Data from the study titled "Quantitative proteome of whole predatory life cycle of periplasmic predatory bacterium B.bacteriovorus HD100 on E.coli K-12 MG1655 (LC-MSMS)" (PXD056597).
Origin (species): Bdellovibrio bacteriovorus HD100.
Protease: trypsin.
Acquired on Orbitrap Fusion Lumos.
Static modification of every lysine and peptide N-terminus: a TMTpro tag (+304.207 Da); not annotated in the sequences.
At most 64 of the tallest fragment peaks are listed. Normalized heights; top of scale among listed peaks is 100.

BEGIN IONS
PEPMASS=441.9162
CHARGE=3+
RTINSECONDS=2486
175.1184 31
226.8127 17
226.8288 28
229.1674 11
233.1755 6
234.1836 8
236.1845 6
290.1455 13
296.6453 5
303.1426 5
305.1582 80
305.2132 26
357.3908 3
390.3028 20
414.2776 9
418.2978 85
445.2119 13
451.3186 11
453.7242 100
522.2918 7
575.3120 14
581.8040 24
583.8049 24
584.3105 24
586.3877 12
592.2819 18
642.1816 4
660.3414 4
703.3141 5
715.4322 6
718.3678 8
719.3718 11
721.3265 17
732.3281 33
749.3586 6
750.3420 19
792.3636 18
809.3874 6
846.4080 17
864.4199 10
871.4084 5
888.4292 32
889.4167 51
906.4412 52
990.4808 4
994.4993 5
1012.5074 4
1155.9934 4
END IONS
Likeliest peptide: IPAEYRDR (near certain, 99%)
Calculated mass: 1322.7267 Da; Error: +0.0 ppm; Share of listed intensity explained: 69%; Organism: Bdellovibrio bacteriovorus; Residues whose order the peaks leave open: Y5-R6
Assignments:
175.1184: y1
290.1455: y2
296.6453: y4-NH3 2+
305.1582: y4 2+
305.2132: tag ion
390.3028: a1
418.2978: b1
445.2119: y7-NH3 2+
453.7242: y7 2+
575.3120: b7 2+
586.3877: b3
592.2819: y4-NH3
715.4322: b4
721.3265: y5-NH3
732.3281: int(PAEYRD)
792.3636: y6-NH3
809.3874: y6
888.4292: y7-H2O
889.4167: y7-NH3
906.4412: y7